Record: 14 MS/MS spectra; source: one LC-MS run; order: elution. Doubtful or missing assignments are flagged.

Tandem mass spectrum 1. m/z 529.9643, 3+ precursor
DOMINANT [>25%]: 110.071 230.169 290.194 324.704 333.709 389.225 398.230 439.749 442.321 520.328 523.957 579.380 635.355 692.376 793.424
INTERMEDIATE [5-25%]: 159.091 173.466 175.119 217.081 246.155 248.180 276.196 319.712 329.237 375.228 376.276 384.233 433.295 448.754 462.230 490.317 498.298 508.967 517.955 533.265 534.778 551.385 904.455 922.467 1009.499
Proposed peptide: none found
Measured neutral mass: 1586.871 Da

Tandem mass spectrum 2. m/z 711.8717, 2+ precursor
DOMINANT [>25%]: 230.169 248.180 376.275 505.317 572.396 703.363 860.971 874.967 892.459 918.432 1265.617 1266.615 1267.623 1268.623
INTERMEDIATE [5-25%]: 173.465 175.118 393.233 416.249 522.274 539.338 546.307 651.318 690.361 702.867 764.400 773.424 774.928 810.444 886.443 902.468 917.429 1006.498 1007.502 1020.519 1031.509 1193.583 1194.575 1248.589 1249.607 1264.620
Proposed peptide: [TMT6plex]-WNNGTDEK[TMT6plex] selected as M+1
P(correct): 65%
Competing matches: -
Measured neutral mass: 1421.729 Da (M+1 peak)
Interpreted peaks: 376.275 is y1, 505.317 is y2, 892.459 is y6, 1006.498 is y7, 416.249 is b1, 917.429 is b6, 702.867 is precursor-NH3++, 230.169 is intact tag, 703.363 is precursor-NH3++ 13C, 918.432 is b6 13C, 1007.502 is y7 13C

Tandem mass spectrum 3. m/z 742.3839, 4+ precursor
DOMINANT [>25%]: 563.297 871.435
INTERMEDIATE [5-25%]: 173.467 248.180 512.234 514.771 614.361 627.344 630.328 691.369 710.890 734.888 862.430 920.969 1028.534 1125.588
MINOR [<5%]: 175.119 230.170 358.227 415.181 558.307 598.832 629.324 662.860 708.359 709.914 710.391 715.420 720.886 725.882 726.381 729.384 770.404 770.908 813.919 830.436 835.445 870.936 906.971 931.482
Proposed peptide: [TMT6plex]-QAEQRPSVAGAGSASDVPPTTDPLTQR selected as M+1
P(correct): 99%
Competing matches: -
Modifications: a TMT 6/10/11-plex tag on the N-terminus | Share of listed intensity explained: 80% | Cleavages seen: 17 of 26 | Measured neutral mass: 2965.506 Da (M+1 peak)
Interpreted peaks: 175.119 is y1, 614.361 is y5, 729.384 is y6, 830.436 is y7, 931.482 is y8, 1028.534 is y9, 514.771 is y9++, 1125.588 is y10, 563.297 is y10++, 358.227 is b1, 558.307 is b3, 598.832 is b9++, 627.344 is b10++, 662.860 is b11++, 691.369 is b12++, 734.888 is b13++, 770.404 is b14++, 813.919 is b15++, 871.435 is b16++, 920.969 is b17++, 725.882 is b13-H2O++, 862.430 is b16-H2O++, 415.181 is PTTD internal, 512.234 is PPTTD internal, 230.170 is intact tag, 726.381 is b13-H2O++ 13C, 770.908 is b14++ 13C

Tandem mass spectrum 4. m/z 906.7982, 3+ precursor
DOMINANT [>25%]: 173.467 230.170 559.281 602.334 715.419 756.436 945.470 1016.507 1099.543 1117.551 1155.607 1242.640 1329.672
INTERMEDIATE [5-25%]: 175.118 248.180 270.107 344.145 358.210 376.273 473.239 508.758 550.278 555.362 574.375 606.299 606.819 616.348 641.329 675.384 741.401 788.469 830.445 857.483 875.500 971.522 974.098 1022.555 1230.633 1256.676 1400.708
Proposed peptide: [TMT6plex]-ESGVLDDATLSASSPSNTPAAAASLR selected as M+1
P(correct): 99%
Competing matches: -
Modifications: a TMT 6/10/11-plex tag on the N-terminus | Share of listed intensity explained: 66% | Cleavages seen: 15 of 25 | Measured neutral mass: 2717.373 Da (M+1 peak)
Interpreted peaks: 175.118 is y1, 756.436 is y8, 857.483 is y9, 971.522 is y10, 1155.607 is y12, 1242.640 is y13, 1329.672 is y14, 1400.708 is y15, 602.334 is b4, 715.419 is b5, 830.445 is b6, 945.470 is b7, 1016.507 is b8, 1117.551 is b9, 1230.633 is b10, 358.210 is y3-NH3, 1099.543 is b9-H2O, 344.145 is LDD internal, 230.170 is intact tag

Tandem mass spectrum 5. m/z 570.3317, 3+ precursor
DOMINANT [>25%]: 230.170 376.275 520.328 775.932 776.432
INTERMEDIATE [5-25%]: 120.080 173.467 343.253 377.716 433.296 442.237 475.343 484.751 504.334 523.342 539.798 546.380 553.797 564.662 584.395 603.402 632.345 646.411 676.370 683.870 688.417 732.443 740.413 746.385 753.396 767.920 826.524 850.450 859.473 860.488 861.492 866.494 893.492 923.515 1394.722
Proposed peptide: [TMT6plex]-ILQIEEEQVK[TMT6plex], carrying a sodium ion in place of a proton (+21.982 Da) at an undetermined site
P(correct): 90%
Competing matches: -
Measured neutral mass: 1707.973 Da
Interpreted peaks: 376.275 is y1, 475.343 is y2, 603.402 is y3, 377.716 is y4++, 442.237 is y5++, 683.870 is y9++, 343.253 is b1, 584.395 is b3, 826.524 is b5, 564.662 is precursor-NH3+++, 230.170 is intact tag

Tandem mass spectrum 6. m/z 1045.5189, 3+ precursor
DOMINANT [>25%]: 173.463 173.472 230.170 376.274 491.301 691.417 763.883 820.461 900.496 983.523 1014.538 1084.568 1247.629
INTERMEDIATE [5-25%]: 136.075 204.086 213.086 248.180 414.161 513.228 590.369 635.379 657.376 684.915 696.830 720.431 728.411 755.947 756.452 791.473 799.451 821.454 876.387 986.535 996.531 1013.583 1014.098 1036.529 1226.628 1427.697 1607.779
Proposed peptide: [TMT6plex]-GLQEAATNPDSNVSC[Carbamidomethyl]IYTYETVDK[TMT6plex] selected as M+1
P(correct): 99%
Competing matches: -
Modifications: a TMT 6/10/11-plex tag on the N-terminus, carbamidomethylation on C15 and a TMT 6/10/11-plex tag on K24 | Share of listed intensity explained: 65% | Cleavages seen: 16 of 23 | Measured neutral mass: 3133.535 Da (M+1 peak)
Interpreted peaks: 376.274 is y1, 491.301 is y2, 590.369 is y3, 691.417 is y4, 820.461 is y5, 983.523 is y6, 1084.568 is y7, 1247.629 is y8, 1607.779 is y11, 657.376 is b4, 728.411 is b5, 799.451 is b6, 900.496 is b7, 1014.538 is b8, 1226.628 is b10, 1427.697 is b12, 996.531 is b8-H2O, 213.086 is PD internal, 414.161 is NPDS internal, 513.228 is PDSNV internal, 136.075 is Y immonium, 230.170 is intact tag

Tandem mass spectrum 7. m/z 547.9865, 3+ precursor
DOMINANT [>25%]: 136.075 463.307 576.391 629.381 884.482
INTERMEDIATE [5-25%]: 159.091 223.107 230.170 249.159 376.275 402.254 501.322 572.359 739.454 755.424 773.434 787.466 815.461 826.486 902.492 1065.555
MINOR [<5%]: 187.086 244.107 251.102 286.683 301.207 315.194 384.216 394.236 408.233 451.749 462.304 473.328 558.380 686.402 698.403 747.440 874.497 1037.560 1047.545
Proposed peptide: [TMT6plex]-ATVAGWSYLSK[TMT6plex] selected as M+1
P(correct): 99%
Competing matches: -
Modifications: a TMT 6/10/11-plex tag on the N-terminus and a TMT 6/10/11-plex tag on K11 | Share of listed intensity explained: 88% | Cleavages seen: 10 of 10 | Measured neutral mass: 1640.938 Da (M+1 peak)
Interpreted peaks: 376.275 is y1, 463.307 is y2, 576.391 is y3, 739.454 is y4, 826.486 is y5, 301.207 is b1, 402.254 is b2, 501.322 is b3, 572.359 is b4, 629.381 is b5, 815.461 is b6, 902.492 is b7, 1065.555 is b8, 558.380 is y3-H2O, 884.482 is b7-H2O, 1047.545 is b8-H2O, 473.328 is a3, 787.466 is a6, 874.497 is a7, 1037.560 is a8, 223.107 is SY-CO internal, 244.107 is GW internal, 251.102 is SY internal, 136.075 is Y immonium, 159.091 is W immonium, 230.170 is intact tag

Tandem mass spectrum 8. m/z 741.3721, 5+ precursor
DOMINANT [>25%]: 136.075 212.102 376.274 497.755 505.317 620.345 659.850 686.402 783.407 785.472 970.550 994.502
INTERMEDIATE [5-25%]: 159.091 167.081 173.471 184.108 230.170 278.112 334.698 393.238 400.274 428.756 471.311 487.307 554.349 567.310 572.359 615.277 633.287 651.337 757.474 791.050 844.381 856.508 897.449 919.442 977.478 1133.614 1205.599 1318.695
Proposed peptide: [TMT6plex]-GLATNVANYNAWSIASPPSYTSPNPNYDEK[TMT6plex] selected as M+3
P(correct): 99%
Competing matches: -
Modifications: a TMT 6/10/11-plex tag on the N-terminus and a TMT 6/10/11-plex tag on K30 | Share of listed intensity explained: 82% | Cleavages seen: 17 of 29 | Measured neutral mass: 3701.824 Da (M+3 peak)
Interpreted peaks: 376.274 is y1, 505.317 is y2, 620.345 is y3, 783.407 is y4, 897.449 is y5, 994.502 is y6, 497.755 is y6++, 1205.599 is y8, 919.442 is y14++, 400.274 is b2, 471.311 is b3, 572.359 is b4, 686.402 is b5, 785.472 is b6, 856.508 is b7, 970.550 is b8, 1133.614 is b9, 1318.695 is b11, 487.307 is y2-H2O, 977.478 is y6-NH3, 554.349 is b4-H2O, 757.474 is a6, 184.108 is PN-CO internal, 212.102 is PN internal, 278.112 is NY internal, 633.287 is PPSYTS internal, 136.075 is Y immonium, 159.091 is W immonium, 230.170 is intact tag

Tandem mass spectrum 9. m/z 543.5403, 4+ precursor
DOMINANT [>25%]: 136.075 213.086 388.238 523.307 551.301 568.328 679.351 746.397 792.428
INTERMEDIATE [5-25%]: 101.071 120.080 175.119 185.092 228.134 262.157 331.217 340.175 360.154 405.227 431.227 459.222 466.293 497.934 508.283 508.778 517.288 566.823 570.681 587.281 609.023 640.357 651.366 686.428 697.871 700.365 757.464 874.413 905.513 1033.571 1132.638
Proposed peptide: [TMT6plex]-TGYQPDFVQLLHHMVR selected as M+1
P(correct): 99%
Competing matches: -
Modifications: a TMT 6/10/11-plex tag on the N-terminus | Share of listed intensity explained: 74% | Cleavages seen: 13 of 15 | Measured neutral mass: 2170.132 Da (M+1 peak)
Interpreted peaks: 175.119 is y1, 405.227 is y3, 340.175 is y5++, 792.428 is y6, 905.513 is y7, 1033.571 is y8, 517.288 is y8++, 1132.638 is y9, 566.823 is y9++, 640.357 is y10++, 697.871 is y11++, 746.397 is y12++, 497.934 is y12+++, 331.217 is b1, 388.238 is b2, 551.301 is b3, 508.778 is y8-NH3++, 874.413 is b6-NH3, 523.307 is a3, 185.092 is PD-CO internal, 213.086 is PD internal, 228.134 is VQ internal, 360.154 is PDF internal, 459.222 is PDFV internal, 587.281 is PDFVQ internal, 700.365 is PDFVQL internal, 101.071 is Q immonium, 120.080 is F immonium, 136.075 is Y immonium

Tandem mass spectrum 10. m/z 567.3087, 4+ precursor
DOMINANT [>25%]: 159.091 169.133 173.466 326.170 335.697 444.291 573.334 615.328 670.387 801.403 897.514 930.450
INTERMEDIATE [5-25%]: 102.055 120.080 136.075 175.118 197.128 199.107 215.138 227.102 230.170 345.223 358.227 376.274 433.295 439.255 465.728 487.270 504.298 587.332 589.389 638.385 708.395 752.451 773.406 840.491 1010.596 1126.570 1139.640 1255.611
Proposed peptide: [TMT6plex]-QEQWEPVELGGLPEVAVR selected as M+1
P(correct): 99%
Competing matches: -
Modifications: a TMT 6/10/11-plex tag on the N-terminus | Share of listed intensity explained: 85% | Cleavages seen: 14 of 17 | Measured neutral mass: 2265.206 Da (M+1 peak)
Interpreted peaks: 175.118 is y1, 345.223 is y3, 444.291 is y4, 573.334 is y5, 670.387 is y6, 335.697 is y6++, 840.491 is y8, 897.514 is y9, 1010.596 is y10, 1139.640 is y11, 358.227 is b1, 487.270 is b2, 615.328 is b3, 801.403 is b4, 930.450 is b5, 1126.570 is b7, 1255.611 is b8, 587.332 is a3, 169.133 is PV-CO internal, 197.128 is PV internal, 199.107 is EP-CO internal, 227.102 is EP internal, 326.170 is EPV internal, 439.255 is PVEL internal, 102.055 is E immonium, 159.091 is W immonium, 230.170 is intact tag

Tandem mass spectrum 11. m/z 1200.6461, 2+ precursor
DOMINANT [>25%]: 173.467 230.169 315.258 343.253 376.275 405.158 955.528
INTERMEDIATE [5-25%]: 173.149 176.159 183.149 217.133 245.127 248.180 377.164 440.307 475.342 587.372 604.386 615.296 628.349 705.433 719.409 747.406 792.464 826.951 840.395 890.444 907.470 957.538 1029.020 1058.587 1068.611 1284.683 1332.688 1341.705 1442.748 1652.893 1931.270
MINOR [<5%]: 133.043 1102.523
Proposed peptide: [TMT6plex]-IPFC[Carbamidomethyl]PITGSEIYSTEVK[TMT6plex] selected as M+1
P(correct): 99%
Competing matches: -
Modifications: a TMT 6/10/11-plex tag on the N-terminus, carbamidomethylation on C4 and a TMT 6/10/11-plex tag on K17 | Share of listed intensity explained: 83% | Cleavages seen: 14 of 16 | Measured neutral mass: 2399.278 Da (M+1 peak)
Interpreted peaks: 376.275 is y1, 475.342 is y2, 604.386 is y3, 705.433 is y4, 792.464 is y5, 955.528 is y6, 1068.611 is y7, 1284.683 is y9, 1341.705 is y10, 1442.748 is y11, 1652.893 is y13, 826.951 is y13++, 1029.020 is y16++, 343.253 is b1, 440.307 is b2, 587.372 is b3, 747.406 is b4, 957.538 is b6, 1058.587 is b7, 315.258 is a1, 719.409 is a4, 217.133 is PF-CO internal, 245.127 is PF internal, 405.158 is PFC[Carbamidomethyl] internal, 615.296 is PFC[Carbamidomethyl]PI internal, 133.043 is C(cam) immonium, 230.169 is intact tag

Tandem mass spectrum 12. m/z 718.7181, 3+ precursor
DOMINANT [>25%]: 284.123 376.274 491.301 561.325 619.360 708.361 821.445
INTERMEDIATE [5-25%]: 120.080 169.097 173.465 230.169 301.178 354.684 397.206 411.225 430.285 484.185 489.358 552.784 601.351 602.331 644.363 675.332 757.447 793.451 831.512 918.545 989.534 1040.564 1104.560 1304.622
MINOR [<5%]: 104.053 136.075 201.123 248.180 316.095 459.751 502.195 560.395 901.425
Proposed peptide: [TMT6plex]-SLMM[Oxidation]LPADMSLVQDK[TMT6plex] selected as M+1
P(correct): 98%
Competing matches: -
Modifications: a TMT 6/10/11-plex tag on the N-terminus, oxidation on M4 and a TMT 6/10/11-plex tag on K15 | Share of listed intensity explained: 87% | Cleavages seen: 11 of 14 | Measured neutral mass: 2153.132 Da (M+1 peak)
Interpreted peaks: 376.274 is y1, 491.301 is y2, 619.360 is y3, 831.512 is y5, 918.545 is y6, 430.285 is b2, 561.325 is b3, 708.361 is b4, 821.445 is b5, 989.534 is b7, 1104.560 is b8, 601.351 is y3-H2O, 602.331 is y3-NH3, 301.178 is y3-H2O++, 644.363 is b4-CH4SO, 757.447 is b5-CH4SO, 1040.564 is b8-CH4SO, 1304.622 is b10-H2O, 793.451 is a5, 169.097 is PA internal, 201.123 is SL internal, 284.123 is PAD internal, 397.206 is LPAD internal, 502.195 is PADMS internal, 104.053 is M immonium, 230.169 is intact tag

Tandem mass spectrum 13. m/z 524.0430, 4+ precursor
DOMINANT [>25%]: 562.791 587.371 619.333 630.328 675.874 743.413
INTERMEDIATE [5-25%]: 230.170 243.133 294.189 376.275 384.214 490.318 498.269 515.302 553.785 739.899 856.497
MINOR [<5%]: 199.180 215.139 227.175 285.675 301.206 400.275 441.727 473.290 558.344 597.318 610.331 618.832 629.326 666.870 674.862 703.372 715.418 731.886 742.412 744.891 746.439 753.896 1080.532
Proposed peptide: [TMT6plex]-AVDDILLELDGTPNK[TMT6plex], carrying a sodium ion in place of a proton (+21.982 Da) at an undetermined site
P(correct): 90%
Competing matches: -
Measured neutral mass: 2092.143 Da
Interpreted peaks: 376.275 is y1, 490.318 is y2, 587.371 is y3, 294.189 is y3++, 441.727 is y6++, 498.269 is y7++, 562.791 is y8++, 619.333 is y9++, 675.874 is y10++, 301.206 is b1, 400.275 is b2, 515.302 is b3, 630.328 is b4, 743.413 is b5, 856.497 is b6, 473.290 is y2-NH3, 285.675 is y3-NH3++, 553.785 is y8-H2O++, 610.331 is y9-H2O++, 666.870 is y10-H2O++, 715.418 is a5, 199.180 is IL-CO internal, 215.139 is LE-CO internal, 227.175 is IL internal, 243.133 is LE internal, 230.170 is intact tag

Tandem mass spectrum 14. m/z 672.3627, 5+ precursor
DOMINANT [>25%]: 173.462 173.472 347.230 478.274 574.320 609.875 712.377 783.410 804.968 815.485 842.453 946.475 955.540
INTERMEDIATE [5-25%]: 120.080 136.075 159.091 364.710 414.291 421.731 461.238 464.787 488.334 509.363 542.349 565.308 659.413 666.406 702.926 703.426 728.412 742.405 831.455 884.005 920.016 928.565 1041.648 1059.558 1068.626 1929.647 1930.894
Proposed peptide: [TMT6plex]-AC[Carbamidomethyl]IVSAAGDSTWAASAGFSVGADELK[TMT6plex]K[TMT6plex] selected as M+1
P(correct): 90%
Competing matches: -
Modifications: a TMT 6/10/11-plex tag on the N-terminus, carbamidomethylation on C2, a TMT 6/10/11-plex tag on K26 and a TMT 6/10/11-plex tag on K27 | Share of listed intensity explained: 24% | Cleavages seen: 9 of 26 | Measured neutral mass: 3356.777 Da (M+1 peak)
Interpreted peaks: 488.334 is y4++, 609.875 is y7++, 659.413 is y8++, 702.926 is y9++, 804.968 is y11++, 884.005 is y13++, 461.238 is b2, 574.320 is b3, 831.455 is b6, 742.405 is b5-H2O, 120.080 is F immonium, 159.091 is W immonium, 703.426 is y9++ 13C

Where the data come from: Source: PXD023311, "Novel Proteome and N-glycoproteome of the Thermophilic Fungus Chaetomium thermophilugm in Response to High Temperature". Biological source: Thermochaetoides thermophila. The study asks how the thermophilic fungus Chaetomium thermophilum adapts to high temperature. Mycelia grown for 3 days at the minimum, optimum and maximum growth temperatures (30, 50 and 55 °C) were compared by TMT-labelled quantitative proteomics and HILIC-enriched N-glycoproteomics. Conditions of this sample: strain: CGMCC 3.17990; material: mycelium; medium: CCM medium; time: 3 days growth; temperature: 30, 50 and 55 °C mixed in one TMT set; fraction: 10. The digesting enzyme was trypsin. The measurements used Q Exactive Plus as the mass spectrometer and HCD for fragmentation.